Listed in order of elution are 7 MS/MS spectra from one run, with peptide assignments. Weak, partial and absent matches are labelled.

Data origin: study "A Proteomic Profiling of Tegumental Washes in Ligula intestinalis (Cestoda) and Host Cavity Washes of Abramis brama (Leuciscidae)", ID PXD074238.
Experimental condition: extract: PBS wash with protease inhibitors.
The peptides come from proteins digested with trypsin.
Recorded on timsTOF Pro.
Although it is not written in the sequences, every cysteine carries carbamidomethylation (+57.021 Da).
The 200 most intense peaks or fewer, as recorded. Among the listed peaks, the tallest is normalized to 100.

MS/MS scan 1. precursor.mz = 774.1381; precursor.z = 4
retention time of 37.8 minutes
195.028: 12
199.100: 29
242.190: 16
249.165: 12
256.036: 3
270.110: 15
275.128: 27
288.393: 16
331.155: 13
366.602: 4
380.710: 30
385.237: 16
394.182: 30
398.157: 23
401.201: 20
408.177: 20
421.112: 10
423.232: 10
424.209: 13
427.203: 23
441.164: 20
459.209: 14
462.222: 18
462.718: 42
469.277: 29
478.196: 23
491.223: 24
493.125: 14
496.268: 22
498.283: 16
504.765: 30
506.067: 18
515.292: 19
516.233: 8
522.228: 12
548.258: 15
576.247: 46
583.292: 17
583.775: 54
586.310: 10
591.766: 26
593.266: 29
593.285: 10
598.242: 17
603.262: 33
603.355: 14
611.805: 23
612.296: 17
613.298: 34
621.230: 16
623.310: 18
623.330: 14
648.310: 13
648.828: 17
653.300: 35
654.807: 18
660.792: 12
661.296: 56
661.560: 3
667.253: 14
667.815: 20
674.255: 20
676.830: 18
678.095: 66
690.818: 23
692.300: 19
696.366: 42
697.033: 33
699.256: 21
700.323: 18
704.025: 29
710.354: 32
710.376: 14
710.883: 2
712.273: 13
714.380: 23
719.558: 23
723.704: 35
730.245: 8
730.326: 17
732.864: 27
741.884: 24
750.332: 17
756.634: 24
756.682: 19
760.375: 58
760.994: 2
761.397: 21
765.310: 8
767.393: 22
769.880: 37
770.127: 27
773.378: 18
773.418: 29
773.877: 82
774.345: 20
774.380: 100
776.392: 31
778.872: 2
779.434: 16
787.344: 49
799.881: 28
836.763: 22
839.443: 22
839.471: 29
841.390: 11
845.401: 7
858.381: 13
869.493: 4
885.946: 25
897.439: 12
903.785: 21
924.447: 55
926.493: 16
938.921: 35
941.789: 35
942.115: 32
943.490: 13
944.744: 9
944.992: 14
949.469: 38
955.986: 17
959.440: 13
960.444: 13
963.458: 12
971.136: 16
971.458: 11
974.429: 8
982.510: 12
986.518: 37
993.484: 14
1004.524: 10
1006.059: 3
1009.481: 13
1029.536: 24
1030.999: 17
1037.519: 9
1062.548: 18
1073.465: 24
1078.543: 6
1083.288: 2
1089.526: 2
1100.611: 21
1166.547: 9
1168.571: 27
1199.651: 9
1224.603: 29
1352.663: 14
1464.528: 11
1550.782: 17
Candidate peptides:
- ALSDHHVYLEGTLLKPNM[+15.9949]VTAGHACSQK [0.90]
Labelled peaks: 331.155 [b6++], 394.182 [y7++], 462.222 [b8++], 522.228 [y4+], 576.247 [y5-NH3+], 583.292 [b10++], 593.266 [y5+], 603.262 [y11++], 611.805 [b11++], 653.300 [b12-H2O++], 661.296 [b6+], 730.326 [y6+], 760.375 [b7+], 769.880 [prec-NH3++++], 770.127 [prec-NH3++++ isotope], 787.344 [y7+], 839.443 [b15++], 858.381 [y8+], 885.946 [y16++], 944.992 [b17++], 955.986 [y18-H2O++], 959.440 [y9+], 960.444 [y9+ isotope]

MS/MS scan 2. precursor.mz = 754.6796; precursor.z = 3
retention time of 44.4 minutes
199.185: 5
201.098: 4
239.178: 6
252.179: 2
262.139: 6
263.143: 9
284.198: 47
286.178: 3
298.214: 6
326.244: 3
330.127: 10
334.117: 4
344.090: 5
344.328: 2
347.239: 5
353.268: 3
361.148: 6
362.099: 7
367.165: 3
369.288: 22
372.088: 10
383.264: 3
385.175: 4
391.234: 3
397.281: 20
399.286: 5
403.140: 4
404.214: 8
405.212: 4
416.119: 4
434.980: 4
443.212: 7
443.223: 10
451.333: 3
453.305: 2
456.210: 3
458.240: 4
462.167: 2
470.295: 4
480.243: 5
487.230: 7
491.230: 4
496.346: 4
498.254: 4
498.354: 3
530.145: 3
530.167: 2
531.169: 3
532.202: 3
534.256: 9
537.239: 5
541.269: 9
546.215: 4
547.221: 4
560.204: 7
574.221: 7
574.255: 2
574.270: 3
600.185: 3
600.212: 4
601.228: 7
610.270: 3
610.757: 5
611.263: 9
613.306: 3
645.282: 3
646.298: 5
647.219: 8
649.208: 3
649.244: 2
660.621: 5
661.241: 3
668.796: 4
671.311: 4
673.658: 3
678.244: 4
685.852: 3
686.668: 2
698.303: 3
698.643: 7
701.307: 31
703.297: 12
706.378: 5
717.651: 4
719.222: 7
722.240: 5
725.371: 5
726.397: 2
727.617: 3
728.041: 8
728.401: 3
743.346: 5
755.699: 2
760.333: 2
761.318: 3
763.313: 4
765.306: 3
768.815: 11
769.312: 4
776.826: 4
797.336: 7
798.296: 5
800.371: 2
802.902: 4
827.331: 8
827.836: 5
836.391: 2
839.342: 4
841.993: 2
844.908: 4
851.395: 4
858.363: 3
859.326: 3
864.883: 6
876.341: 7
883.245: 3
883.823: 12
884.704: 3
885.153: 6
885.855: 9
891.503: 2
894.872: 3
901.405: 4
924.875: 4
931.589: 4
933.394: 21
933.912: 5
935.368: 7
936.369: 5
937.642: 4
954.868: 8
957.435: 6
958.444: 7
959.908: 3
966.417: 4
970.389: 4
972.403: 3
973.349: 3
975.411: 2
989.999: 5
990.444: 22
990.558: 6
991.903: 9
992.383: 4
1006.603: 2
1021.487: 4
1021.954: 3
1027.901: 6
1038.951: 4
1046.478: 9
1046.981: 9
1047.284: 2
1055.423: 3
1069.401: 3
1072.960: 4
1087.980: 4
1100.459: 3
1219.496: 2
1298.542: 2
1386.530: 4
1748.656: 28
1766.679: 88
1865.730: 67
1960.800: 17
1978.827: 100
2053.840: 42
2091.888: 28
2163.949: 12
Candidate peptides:
- VAILVDDMADTCGTVCHAADK [0.99]
Labelled peaks: 262.139 [y2+], 284.198 [b3+], 298.214 [internal AIL], 326.244 [internal ILV], 330.127 [internal VDD], 362.099 [internal DDM], 369.288 [a4+], 397.281 [b4+], 404.214 [y4+], 443.212 [internal LVDD], 496.346 [b5+], 541.269 [y5+], 610.270 [y11++], 701.307 [y6+], 703.297 [y13++], 726.397 [b7+], 768.815 [y14++], 769.312 [y14++ isotope], 800.371 [y7+], 901.405 [y8+], 924.875 [y17-NH3++], 933.394 [y17++], 958.444 [y9+], 1046.478 [y19++], 1046.981 [y19++ isotope], 1072.960 [y20-H2O++], 1100.459 [y10-H2O+], 1219.496 [y11+], 1748.656 [y16-H2O+], 1766.679 [y16+], 1865.730 [y17+], 1960.800 [y18-H2O+], 1978.827 [y18+], 2091.888 [y19+]

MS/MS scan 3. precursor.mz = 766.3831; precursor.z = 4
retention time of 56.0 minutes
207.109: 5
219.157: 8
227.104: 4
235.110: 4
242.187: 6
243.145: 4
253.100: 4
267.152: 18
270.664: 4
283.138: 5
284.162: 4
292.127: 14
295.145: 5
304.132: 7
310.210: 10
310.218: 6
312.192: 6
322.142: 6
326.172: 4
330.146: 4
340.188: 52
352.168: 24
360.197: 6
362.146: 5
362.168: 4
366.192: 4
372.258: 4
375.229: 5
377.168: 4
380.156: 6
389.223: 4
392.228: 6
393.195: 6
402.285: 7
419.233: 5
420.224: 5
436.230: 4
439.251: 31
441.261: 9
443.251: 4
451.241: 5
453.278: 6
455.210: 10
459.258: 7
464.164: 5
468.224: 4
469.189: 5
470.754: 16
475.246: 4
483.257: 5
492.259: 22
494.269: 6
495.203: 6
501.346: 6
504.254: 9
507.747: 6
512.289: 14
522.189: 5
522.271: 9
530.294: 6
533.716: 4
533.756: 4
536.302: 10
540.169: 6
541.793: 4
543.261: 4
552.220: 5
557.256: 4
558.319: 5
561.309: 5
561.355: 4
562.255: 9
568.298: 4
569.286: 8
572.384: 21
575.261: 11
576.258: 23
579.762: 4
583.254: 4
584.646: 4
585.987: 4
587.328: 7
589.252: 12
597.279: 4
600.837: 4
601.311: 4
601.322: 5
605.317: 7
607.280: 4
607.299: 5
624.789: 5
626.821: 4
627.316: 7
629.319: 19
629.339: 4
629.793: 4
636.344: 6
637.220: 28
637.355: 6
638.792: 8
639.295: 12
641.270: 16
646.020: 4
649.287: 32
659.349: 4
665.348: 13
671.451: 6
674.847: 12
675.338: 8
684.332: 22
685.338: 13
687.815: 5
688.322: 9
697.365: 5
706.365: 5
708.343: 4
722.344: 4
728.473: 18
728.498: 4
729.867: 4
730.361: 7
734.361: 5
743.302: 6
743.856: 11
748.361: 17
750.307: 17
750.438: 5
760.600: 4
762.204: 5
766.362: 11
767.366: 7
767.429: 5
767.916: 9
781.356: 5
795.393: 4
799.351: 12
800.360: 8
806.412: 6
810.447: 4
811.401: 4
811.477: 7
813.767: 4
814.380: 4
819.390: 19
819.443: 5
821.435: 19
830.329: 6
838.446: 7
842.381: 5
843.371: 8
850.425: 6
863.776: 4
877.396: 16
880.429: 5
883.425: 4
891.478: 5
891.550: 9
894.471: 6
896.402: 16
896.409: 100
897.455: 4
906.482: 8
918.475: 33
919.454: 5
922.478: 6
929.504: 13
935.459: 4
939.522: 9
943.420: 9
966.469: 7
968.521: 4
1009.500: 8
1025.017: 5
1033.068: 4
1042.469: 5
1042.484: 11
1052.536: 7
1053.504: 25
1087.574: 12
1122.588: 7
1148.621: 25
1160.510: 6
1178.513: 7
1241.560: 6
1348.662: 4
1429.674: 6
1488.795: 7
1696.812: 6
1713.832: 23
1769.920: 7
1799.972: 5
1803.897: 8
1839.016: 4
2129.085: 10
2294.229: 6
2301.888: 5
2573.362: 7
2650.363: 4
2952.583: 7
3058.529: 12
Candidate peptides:
- YASICQM[+15.9949]HGIVPIVEPEILPDGDHDLK [0.90]
Labelled peaks: 207.109 [a2+], 235.110 [b2+], 242.187 [y2-H2O+], 304.132 [b3-H2O+], 322.142 [b3+], 326.172 [internal VEP], 340.188 [internal PEI], 375.229 [y3+], 455.210 [internal M[+15.9949]HGI], 494.269 [y4-H2O+], 495.203 [b8-H2O++], 512.289 [y4+], 589.252 [b10++], 627.316 [y5+], 629.339 [y17+++], 629.793 [b11-H2O++], 637.220 [internal PDGDHD], 638.792 [b11++], 639.295 [b11++ isotope], 665.348 [internal PIVEPE], 674.847 [y12++], 684.332 [y6+], 685.338 [y6+ isotope], 730.361 [y13-H2O++], 743.856 [b13++], 781.356 [y7-H2O+], 799.351 [y7+], 800.360 [y7+ isotope], 896.409 [y8+], 897.455 [b16-H2O++], 1009.500 [y9+], 1122.588 [y10+], 1160.510 [b10-NH3+], 1348.662 [y12+], 1696.812 [b15-H2O+], 1769.920 [y16-NH3+]

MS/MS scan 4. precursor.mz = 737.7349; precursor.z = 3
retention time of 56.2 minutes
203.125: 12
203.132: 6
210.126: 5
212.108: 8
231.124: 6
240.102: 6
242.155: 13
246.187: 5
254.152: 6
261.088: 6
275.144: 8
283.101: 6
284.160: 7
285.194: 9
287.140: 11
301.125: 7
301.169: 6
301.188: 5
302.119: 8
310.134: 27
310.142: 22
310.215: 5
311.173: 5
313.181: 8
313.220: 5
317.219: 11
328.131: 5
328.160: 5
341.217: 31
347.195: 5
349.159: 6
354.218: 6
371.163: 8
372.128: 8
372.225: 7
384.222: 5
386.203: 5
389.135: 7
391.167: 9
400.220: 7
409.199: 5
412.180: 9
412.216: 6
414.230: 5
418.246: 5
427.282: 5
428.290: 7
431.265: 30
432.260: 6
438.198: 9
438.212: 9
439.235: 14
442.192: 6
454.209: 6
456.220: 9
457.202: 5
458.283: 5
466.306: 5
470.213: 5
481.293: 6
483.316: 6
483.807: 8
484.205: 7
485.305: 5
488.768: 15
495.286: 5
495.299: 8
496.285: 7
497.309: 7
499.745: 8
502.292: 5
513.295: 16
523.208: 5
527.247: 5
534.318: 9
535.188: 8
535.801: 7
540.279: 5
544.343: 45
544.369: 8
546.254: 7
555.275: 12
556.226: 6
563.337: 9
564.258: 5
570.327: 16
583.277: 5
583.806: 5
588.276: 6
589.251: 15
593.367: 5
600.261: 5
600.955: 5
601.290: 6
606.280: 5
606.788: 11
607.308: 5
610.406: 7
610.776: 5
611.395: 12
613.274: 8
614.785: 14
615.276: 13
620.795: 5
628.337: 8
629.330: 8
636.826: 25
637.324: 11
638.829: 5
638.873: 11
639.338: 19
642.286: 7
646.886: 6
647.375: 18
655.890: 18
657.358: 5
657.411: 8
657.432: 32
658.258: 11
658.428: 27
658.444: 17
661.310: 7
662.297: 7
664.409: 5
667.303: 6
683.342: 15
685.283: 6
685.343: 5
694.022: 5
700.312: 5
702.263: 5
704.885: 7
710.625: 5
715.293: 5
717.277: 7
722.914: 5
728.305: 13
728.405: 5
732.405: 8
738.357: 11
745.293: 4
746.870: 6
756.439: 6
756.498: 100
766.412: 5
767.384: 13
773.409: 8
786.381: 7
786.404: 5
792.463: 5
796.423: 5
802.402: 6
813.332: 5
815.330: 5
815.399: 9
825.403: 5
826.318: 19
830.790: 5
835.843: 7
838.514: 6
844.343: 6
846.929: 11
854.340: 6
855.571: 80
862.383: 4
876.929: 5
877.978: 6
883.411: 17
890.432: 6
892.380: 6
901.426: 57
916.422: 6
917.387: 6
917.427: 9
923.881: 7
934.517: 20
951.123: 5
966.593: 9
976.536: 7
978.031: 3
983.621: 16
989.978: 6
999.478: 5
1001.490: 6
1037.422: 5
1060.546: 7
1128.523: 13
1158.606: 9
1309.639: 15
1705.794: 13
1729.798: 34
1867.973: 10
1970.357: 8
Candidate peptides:
- LGAASLGSEDPETQVVLINAVK [0.99]
Labelled peaks: 242.155 [b3+], 317.219 [y3+], 341.217 [internal LIN], 372.225 [a5+], 400.220 [b5+], 414.230 [y4-NH3+], 428.290 [y8++], 431.265 [y4+], 483.807 [y9-NH3++], 495.299 [b6-H2O+], 544.343 [y5+], 555.275 [internal PETQV], 570.327 [b7+], 639.338 [b8-H2O+], 646.886 [y12-H2O++], 647.375 [y12-NH3++], 655.890 [y12++], 657.358 [b8+], 657.432 [y6+], 704.885 [y13-NH3++], 756.498 [y7+], 786.404 [b9+], 855.571 [y8+], 883.411 [b10-H2O+], 901.426 [b10+], 966.593 [y9-NH3+], 976.536 [y19-H2O++], 983.621 [y9+]

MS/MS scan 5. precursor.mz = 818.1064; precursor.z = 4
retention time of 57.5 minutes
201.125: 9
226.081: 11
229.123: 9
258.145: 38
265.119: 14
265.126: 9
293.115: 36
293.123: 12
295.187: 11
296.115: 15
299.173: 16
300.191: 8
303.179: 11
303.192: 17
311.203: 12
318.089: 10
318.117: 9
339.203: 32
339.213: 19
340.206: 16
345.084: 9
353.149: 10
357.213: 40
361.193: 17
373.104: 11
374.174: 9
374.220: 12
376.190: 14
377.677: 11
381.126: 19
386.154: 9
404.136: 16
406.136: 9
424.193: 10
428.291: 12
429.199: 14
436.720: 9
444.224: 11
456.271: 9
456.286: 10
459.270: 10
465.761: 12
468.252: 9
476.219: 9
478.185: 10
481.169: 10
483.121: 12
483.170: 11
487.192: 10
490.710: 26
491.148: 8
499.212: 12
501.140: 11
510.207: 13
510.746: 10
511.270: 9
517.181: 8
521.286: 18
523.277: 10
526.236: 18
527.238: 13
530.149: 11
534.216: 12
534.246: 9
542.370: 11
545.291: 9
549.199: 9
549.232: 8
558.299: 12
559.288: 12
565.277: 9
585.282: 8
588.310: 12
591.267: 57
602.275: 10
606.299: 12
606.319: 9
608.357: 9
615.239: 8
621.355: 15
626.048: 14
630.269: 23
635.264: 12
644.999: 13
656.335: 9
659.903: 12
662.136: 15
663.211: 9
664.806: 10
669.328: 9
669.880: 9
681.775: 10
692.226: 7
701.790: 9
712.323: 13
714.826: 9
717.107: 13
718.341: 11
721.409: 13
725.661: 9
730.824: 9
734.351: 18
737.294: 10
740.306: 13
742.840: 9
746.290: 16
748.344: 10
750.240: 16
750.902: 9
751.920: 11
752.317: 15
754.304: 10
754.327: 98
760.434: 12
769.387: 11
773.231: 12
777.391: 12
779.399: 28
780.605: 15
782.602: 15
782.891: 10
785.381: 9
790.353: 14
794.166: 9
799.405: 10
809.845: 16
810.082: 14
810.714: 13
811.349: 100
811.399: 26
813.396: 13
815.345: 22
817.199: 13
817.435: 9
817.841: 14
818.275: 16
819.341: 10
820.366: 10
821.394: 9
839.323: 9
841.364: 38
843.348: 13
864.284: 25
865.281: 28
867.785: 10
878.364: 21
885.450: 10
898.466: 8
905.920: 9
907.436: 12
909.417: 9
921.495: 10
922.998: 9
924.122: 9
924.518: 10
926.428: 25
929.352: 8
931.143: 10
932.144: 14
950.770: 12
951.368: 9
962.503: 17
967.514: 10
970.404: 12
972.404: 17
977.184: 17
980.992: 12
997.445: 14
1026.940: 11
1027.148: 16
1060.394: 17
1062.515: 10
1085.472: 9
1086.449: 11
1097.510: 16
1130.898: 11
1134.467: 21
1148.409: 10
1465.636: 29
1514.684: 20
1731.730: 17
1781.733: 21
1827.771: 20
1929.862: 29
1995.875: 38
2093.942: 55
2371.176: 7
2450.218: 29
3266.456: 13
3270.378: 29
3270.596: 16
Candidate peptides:
- DSCQGDSGGPVVCNNQLQGIVSWGYGCAQR [0.90]
Labelled peaks: 299.173 [internal LQG], 300.191 [internal IVS], 303.179 [y2+], 345.084 [b3-H2O+], 357.213 [internal GIVS], 374.220 [y3+], 377.677 [y6++], 381.126 [internal YGC], 490.710 [y8-NH3++], 491.148 [b4+], 499.212 [y8++], 517.181 [internal CNNQ], 534.216 [y9-NH3++], 534.246 [y4+], 591.267 [y5+], 663.211 [b6+], 737.294 [y6-NH3+], 750.240 [b7+], 754.327 [y6+], 811.349 [y7+], 864.284 [b9+], 865.281 [b9+ isotope], 997.445 [y8+], 1060.394 [b11+], 2093.942 [y18-NH3+]

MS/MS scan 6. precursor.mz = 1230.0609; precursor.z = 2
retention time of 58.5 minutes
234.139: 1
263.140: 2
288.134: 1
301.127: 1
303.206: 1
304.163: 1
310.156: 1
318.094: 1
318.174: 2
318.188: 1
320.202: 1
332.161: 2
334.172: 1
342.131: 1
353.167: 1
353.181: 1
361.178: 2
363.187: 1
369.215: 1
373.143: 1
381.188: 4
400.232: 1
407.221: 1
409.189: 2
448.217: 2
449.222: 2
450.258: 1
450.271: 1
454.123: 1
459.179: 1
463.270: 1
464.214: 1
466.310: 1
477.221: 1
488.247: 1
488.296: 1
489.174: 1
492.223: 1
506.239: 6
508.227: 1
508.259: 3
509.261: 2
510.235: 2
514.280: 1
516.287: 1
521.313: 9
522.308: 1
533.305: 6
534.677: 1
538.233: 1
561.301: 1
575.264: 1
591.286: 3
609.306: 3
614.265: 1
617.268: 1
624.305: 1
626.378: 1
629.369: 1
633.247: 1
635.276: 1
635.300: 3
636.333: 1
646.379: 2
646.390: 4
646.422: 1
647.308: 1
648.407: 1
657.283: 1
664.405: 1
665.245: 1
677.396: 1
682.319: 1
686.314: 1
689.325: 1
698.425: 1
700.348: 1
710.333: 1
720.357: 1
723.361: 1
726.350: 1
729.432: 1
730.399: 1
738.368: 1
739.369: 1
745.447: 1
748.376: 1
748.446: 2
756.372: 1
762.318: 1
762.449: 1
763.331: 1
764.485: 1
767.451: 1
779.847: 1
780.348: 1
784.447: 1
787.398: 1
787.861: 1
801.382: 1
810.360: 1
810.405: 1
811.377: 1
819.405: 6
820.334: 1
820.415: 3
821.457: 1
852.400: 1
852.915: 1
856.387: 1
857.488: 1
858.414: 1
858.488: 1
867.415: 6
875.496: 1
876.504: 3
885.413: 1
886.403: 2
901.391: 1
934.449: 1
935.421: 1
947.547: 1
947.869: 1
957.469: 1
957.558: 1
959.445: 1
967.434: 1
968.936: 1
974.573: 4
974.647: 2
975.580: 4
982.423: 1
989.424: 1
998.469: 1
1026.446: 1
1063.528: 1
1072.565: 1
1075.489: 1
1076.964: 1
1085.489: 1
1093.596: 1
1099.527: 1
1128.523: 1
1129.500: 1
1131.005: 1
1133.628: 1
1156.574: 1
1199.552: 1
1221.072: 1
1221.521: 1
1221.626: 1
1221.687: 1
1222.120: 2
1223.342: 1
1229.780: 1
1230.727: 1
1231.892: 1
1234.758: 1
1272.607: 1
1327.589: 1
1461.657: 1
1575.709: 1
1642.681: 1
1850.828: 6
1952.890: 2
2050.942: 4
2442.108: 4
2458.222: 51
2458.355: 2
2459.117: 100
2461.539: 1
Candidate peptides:
- GFGFVTFENPDDAKDALEGMNGK [0.90]
Labelled peaks: 318.174 [y3+], 409.189 [b4+], 449.222 [y4+], 506.239 [y5+], 508.259 [b5+], 591.286 [b6-H2O+], 609.306 [b6+], 617.268 [y6-H2O+], 635.276 [y6+], 682.319 [y13++], 738.368 [b7-H2O+], 748.376 [y7+], 756.372 [b7+], 787.861 [y15++], 801.382 [y8-H2O+], 819.405 [y8+], 820.415 [y8+ isotope], 856.387 [b16++], 867.415 [b8-H2O+], 885.413 [b8+], 967.434 [y18-H2O++], 968.936 [b18-NH3++], 982.423 [b9-NH3+], 1099.527 [y20++], 1221.072 [prec-H2O++], 1850.828 [y17+], 2050.942 [y19+], 2459.117 [prec+]

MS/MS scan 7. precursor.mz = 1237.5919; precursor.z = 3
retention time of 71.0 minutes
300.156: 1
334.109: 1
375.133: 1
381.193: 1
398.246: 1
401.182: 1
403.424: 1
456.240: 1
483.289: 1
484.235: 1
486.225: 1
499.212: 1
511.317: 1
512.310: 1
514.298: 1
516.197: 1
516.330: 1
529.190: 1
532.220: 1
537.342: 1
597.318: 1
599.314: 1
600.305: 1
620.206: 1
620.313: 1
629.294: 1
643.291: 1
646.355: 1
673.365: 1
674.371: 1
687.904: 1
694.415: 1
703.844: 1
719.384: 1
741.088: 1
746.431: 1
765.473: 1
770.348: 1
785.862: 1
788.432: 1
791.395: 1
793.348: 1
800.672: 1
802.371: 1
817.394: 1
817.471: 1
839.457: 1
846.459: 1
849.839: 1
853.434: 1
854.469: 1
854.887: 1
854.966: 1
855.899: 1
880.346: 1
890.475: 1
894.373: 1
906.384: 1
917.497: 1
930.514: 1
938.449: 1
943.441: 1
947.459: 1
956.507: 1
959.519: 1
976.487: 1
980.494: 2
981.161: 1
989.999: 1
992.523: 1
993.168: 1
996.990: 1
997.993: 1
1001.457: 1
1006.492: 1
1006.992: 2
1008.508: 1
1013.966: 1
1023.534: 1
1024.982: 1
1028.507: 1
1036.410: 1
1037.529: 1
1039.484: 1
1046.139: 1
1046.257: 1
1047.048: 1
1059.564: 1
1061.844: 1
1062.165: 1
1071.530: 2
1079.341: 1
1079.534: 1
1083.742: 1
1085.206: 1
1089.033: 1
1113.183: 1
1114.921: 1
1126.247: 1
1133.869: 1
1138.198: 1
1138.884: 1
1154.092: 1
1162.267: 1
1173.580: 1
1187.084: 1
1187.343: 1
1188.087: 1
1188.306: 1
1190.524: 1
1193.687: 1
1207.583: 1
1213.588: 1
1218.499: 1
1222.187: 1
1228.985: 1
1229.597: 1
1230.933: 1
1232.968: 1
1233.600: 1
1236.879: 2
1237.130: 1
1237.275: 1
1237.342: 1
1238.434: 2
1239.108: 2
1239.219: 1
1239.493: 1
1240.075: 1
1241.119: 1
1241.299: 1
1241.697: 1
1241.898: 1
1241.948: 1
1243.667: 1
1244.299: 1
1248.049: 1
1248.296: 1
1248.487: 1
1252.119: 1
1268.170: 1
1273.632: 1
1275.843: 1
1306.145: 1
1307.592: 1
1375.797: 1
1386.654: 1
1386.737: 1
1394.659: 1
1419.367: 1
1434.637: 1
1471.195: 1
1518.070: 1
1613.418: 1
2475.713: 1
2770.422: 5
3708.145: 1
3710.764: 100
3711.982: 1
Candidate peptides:
- ALDLDALDNSHPIEVDVGHPSEVDEIFDAISYSK [0.60]
Labelled peaks: 300.156 [b3+], 484.235 [y4+], 597.318 [y5+], 599.314 [b6+], 938.449 [y17-H2O++], 947.459 [y17++], 996.990 [y18++], 997.993 [b19-NH3++], 1006.492 [b19++], 1006.992 [b19++ isotope], 1028.507 [b10+], 1273.632 [y23++], 1386.654 [y12+], 3710.764 [prec+]